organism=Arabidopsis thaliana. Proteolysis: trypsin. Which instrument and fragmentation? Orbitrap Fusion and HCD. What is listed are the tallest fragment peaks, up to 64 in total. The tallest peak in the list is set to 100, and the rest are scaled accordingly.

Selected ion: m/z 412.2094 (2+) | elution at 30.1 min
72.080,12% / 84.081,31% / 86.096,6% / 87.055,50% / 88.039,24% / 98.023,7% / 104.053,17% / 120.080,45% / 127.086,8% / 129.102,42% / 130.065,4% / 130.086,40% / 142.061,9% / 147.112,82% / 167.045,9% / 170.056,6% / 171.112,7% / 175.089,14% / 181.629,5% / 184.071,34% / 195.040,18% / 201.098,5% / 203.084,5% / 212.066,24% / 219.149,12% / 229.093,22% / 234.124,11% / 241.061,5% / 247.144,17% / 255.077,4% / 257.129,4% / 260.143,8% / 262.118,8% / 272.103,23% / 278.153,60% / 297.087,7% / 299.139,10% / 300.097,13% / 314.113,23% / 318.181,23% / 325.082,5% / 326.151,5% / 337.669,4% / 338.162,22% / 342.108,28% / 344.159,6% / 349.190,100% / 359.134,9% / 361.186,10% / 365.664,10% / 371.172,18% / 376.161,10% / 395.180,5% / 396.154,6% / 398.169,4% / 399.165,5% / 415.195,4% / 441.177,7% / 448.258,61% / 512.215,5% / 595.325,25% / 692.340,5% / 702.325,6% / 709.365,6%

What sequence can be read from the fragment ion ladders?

In neutral form, the 2+ precursor at m/z 412.2094 has a mass of 822.404 Da.

y ions read from the C-terminal end; the starting point is water plus a proton (19.018):
y1 147.112: +128.094 = K
y2 278.153: +131.041 = M
y3 349.190: +71.037 = A
y4 448.258: +99.068 = V
y5 595.325: +147.067 = F
y6 709.365: +114.040 = N
From the last y ion to the whole peptide (MH+): 114.05 = N

Reading the b ions from the N-terminus, with a proton (1.007) as the start:
b2 229.093: +228.086 = perhaps M + P, or N + N (order unknown)
b3 376.161: +147.068 = F

The peptide matched here is NNFVAMK; its mass is calculated as 822.406 Da.

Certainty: 0.99
Peak annotations:
- imm V, 72.080
- imm K-NH3, 84.081
- a1, 87.055
- imm M, 104.053
- imm F, 120.080
- y1-H2O, 129.102
- y1-NH3, 130.086
- y1, 147.112
- internal VA, 171.112
- internal AM-CO, 175.089
- a2, 201.098
- internal AM, 203.084
- b2-NH3, 212.066
- internal FV-CO, 219.149
- b2, 229.093
- internal NF-CO, 234.124
- internal FV, 247.144
- y2-H2O, 260.143
- internal NF, 262.118
- y2, 278.153
- internal FVA, 318.181
- y3, 349.190
- b3-NH3, 359.134
- internal NFV, 361.186
- b3, 376.161
- y4, 448.258
- y5, 595.325
- y6-NH3, 692.340
- y6, 709.365